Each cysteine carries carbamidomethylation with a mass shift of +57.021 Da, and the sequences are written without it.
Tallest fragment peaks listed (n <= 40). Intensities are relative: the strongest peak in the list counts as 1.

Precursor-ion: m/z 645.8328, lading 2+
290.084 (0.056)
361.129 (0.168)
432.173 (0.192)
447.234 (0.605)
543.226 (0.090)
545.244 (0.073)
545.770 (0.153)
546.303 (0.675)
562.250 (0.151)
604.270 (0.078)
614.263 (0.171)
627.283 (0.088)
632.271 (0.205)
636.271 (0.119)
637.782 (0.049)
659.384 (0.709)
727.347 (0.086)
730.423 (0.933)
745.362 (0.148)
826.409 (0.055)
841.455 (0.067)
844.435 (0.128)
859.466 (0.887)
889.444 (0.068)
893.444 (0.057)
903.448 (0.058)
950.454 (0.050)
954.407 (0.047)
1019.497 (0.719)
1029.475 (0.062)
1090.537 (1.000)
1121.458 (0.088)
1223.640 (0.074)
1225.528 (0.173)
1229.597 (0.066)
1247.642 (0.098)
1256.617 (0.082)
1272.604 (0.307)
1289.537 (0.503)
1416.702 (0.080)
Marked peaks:
- 447.234: y4
- 546.303: y5 +V
- 659.384: y6 +I
- 730.423: y7 +A
- 859.466: y8 +E
- 1019.497: y9 +C
- 1090.537: y10 +A
- 545.770: y10^2
- 632.271: b6
- 745.362: b7 +I
- 844.435: b8 +V
- 841.455: y8-18
- 543.226: b5-18
- 614.263: b6-18
- 727.347: b7-18
- 826.409: b8-18
- 290.084: int. CE
ID: SIACEAIVGQSR
Est. probability: 99%
Mods: only the fixed ones
Theoretical neutral mass: 1289.6398 Da
Matched intensity: 71%
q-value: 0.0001
Measured neutral mass: 1289.651 Da
Order taken from the database: S1-I2, G9-R12

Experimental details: Origin (species): Phytophthora nicotianae. Recorded for this sample: material: zoospore flagella membrane fraction; time: zoospore stage; medium: V8 liquid medium, then 2% water agar for 7 days, zoospores released in water; extract: membrane-enriched (Mem-PER), SDS-PAGE gel band in-gel tryptic digest. Enzymatic digestion was performed using trypsin. Instrument used: timsTOF Pro.